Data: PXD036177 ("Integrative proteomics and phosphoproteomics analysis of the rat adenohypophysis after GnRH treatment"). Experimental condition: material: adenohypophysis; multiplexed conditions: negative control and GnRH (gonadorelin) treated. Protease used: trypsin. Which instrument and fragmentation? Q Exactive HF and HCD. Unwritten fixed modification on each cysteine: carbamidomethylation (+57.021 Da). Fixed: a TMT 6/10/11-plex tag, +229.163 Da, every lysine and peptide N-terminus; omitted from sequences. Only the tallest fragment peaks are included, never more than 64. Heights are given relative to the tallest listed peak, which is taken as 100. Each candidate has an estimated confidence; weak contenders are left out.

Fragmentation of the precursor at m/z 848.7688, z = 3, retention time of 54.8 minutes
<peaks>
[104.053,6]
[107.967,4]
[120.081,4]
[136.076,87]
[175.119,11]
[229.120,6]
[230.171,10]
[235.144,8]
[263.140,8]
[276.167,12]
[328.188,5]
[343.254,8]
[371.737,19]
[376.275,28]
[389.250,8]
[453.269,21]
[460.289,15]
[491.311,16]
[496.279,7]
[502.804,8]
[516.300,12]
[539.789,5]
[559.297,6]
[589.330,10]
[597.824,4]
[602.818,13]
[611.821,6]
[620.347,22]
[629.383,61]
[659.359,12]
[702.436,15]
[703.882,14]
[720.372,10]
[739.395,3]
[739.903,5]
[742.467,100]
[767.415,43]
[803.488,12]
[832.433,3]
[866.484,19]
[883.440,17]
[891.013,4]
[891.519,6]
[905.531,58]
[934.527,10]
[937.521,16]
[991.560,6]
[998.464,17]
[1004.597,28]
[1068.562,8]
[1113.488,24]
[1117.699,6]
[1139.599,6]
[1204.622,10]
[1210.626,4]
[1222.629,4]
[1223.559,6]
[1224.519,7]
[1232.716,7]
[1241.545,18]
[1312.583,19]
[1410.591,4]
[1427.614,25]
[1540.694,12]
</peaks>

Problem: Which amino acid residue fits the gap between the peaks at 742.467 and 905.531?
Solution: The peaks are 163.064 apart, matching tyrosine (Y) with residue mass 163.063.

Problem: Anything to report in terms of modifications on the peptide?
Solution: Negative.

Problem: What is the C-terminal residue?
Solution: Arginine, i.e. R.

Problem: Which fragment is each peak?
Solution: {"y1": 175.119, "y2": 276.167, "y3": 389.250, "y4": 460.289, "y5": 589.330, "y6": 720.372, "y7": 883.440, "y8": 998.464, "y9": 1113.488, "y10": 1241.545, "y11": 1312.583, "y12": 1427.614, "y13": 1540.694, "b4": 516.300, "b5": 629.383, "b6": 742.467, "b7": 905.531, "b8": 1004.597, "b9": 1117.699, "b10": 1232.716, "y10-NH3": 1224.519, "y12-NH3": 1410.591, "internal-ID": 229.120, "internal-YV-CO": 235.144, "internal-YV": 263.140, "internal-VID": 328.188, "immonium M": 104.053, "immonium Y": 136.076, "cleaved tag": 230.171}

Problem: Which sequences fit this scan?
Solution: GTGALIYVIDAQDDYMEALTR (secure, 99%)